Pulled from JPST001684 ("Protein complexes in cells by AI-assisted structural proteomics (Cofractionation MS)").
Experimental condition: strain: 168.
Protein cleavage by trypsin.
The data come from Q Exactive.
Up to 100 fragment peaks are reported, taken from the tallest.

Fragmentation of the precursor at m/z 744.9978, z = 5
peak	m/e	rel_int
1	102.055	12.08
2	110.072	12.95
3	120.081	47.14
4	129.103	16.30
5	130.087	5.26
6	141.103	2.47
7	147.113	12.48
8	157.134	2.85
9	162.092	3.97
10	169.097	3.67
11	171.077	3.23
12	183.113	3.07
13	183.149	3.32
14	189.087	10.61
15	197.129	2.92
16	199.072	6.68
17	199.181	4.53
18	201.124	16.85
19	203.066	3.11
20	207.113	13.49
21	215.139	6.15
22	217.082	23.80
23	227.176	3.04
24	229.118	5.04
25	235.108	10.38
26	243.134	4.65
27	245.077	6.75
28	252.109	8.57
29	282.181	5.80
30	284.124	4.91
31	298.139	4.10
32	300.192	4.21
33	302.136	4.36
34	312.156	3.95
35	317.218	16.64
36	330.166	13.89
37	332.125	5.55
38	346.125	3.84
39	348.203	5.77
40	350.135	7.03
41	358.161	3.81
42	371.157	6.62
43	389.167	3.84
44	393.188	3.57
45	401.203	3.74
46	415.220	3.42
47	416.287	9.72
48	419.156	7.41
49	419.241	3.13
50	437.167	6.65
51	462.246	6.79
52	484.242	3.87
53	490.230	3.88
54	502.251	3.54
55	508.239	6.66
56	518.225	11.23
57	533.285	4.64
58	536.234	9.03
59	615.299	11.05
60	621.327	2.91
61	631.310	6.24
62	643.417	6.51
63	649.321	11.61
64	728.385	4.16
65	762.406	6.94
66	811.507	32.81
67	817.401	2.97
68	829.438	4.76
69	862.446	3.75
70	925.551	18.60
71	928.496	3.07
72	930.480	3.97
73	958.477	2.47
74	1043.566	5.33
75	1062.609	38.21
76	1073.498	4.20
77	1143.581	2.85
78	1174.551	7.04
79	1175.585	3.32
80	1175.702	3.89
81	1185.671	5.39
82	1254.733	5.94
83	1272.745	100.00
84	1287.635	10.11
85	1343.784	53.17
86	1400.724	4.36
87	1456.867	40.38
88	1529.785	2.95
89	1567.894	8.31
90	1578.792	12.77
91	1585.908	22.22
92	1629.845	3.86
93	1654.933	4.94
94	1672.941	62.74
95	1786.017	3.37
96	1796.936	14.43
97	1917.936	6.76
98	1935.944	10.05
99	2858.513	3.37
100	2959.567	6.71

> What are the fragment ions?
102.06 -> immonium E, 110.07 -> immonium H, 120.08 -> immonium F, 129.10 -> y1-18, 130.09 -> y1-17, 141.10 -> AP-28 internal, 147.11 -> y1, 169.10 -> AP internal, 183.11 -> IS-18 internal, 189.09 -> TD-28 internal, 197.13 -> LT-18 internal, 199.07 -> TD-18 internal, 199.18 -> LL-28 internal, 201.12 -> IS internal, 203.07 -> SD internal, 207.11 -> a2, 215.14 -> LT internal, 217.08 -> TD internal, 227.18 -> LL internal, 229.12 -> DI internal, 235.11 -> b2, 243.13 -> EI internal, 245.08 -> DE internal, 252.11 -> HN internal, 282.18 -> LAP internal, 284.12 -> DSV-18 internal, 300.19 -> y3-17, 302.14 -> DSV internal, 312.16 -> LTD-18 internal, 317.22 -> y3, 330.17 -> LTD internal, 332.13 -> b3-18, 346.13 -> TDE internal, 348.20 -> PLH internal, 350.14 -> b3, 358.16 -> IED internal, 389.17 -> SDSV internal, 401.20 -> SELA internal, 415.22 -> DSVL internal, 416.29 -> y4, 419.16 -> b4-18, 419.24 -> APLH internal, 437.17 -> b4, 462.25 -> PLHN internal, 508.24 -> a5, 518.23 -> b5-18, 536.23 -> b5, 621.33 -> a6, 631.31 -> b6-18, 643.42 -> y6, 649.32 -> b6, 762.41 -> b7, 811.51 -> y8, 925.55 -> y9, 1062.61 -> y10, 1175.70 -> y11, 1272.75 -> y12, 1343.78 -> y13, 1456.87 -> y14, 1567.89 -> y15-18, 1578.79 -> b14, 1585.91 -> y15, 1654.93 -> y16-18, 1672.94 -> y16, 1786.02 -> y17, 1917.94 -> b17-18, 1935.94 -> b17, 2858.51 -> y26, 2959.57 -> y27

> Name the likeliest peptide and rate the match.
* FSDSVLLTDETIKEIEDISELAPLHNPANIVGIK 99%

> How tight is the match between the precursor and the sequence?
theoretical_mz=744.9975; error=+0.5 ppm.

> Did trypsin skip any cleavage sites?
1 (after K13).